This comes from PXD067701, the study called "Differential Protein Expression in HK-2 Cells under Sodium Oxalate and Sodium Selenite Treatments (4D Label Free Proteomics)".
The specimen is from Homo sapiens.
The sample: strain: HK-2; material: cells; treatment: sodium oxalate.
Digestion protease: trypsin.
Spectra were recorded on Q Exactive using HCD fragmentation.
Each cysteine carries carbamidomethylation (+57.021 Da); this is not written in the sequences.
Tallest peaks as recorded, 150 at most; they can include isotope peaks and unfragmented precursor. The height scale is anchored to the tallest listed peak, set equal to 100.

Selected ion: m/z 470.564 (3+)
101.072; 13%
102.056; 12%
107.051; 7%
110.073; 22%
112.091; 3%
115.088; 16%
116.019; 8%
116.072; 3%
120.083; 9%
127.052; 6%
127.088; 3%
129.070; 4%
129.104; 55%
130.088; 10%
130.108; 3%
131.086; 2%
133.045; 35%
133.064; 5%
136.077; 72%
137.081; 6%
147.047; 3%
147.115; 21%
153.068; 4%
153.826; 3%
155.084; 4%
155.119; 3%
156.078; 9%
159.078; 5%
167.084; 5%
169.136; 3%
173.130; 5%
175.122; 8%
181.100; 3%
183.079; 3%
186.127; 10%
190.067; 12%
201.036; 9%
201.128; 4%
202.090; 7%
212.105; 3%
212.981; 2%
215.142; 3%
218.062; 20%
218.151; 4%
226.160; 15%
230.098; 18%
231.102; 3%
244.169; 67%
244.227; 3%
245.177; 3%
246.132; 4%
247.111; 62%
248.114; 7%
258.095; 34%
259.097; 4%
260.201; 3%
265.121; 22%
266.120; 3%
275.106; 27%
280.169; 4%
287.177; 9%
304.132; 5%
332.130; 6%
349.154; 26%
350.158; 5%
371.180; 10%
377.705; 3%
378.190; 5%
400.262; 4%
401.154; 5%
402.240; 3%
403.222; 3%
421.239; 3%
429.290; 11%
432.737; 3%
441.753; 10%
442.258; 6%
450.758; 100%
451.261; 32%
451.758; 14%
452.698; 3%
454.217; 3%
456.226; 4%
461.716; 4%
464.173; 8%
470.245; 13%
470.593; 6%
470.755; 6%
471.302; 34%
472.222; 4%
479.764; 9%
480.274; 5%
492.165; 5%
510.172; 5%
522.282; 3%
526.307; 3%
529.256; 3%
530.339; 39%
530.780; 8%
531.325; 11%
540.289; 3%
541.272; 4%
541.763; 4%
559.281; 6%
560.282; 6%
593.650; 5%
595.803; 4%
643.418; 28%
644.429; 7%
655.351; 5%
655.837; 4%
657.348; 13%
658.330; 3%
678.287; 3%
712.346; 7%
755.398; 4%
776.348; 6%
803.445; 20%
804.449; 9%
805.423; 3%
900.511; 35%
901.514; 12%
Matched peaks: 102.056 (a1); 129.104 (y1-H2O); 130.088 (y1-NH3); 130.108 (y1-H2O iso1); 133.045 (imm. C(cam)); 136.077 (imm. Y); 137.081 (imm. Y iso1); 147.115 (y1); 159.078 (int. TG); 186.127 (int. GK); 190.067 (int. GC-CO); 215.142 (y4²⁺); 218.062 (int. GC); 226.160 (y2-H2O); 230.098 (int. CP-CO); 231.102 (int. CP-CO iso1); 244.169 (y2); 258.095 (int. CP); 259.097 (int. CP iso1); 265.121 (a2); 275.106 (b2-H2O); 287.177 (int. TGK); 332.130 (b3-H2O); 371.180 (int. PCI); 400.262 (int. ITGK); 429.290 (y4); 441.753 (y8-H2O²⁺); 442.258 (y8-H2O²⁺ iso1); 450.758 (y8²⁺); 451.261 (y8²⁺ iso1); 451.758 (y8²⁺ iso2); 492.165 (b4-H2O); 510.172 (b4); 530.339 (y5); 530.780 (y9²⁺); 559.281 (y10²⁺); 643.418 (y6); 657.348 (int. PCITGK); 803.445 (y7); 804.449 (y7 iso1); 900.511 (y8); 901.514 (y8 iso1)
Assignment: EYGCPCITGKPK (prob. 0.99)
PTMs: only the fixed ones
Chemical formula: C60H96N16O19S2
Monoisotopic mass: 1408.6479 Da
Matched intensity: 62%
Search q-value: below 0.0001
Source protein: Elongation factor G, mitochondrial (GFM1, Q96RP9)
Protein positions: 511-522
Taxon: Homo sapiens
Observed mass: 1408.670 Da
Order not fixed by the main ion series: E1-Y2, G9-K10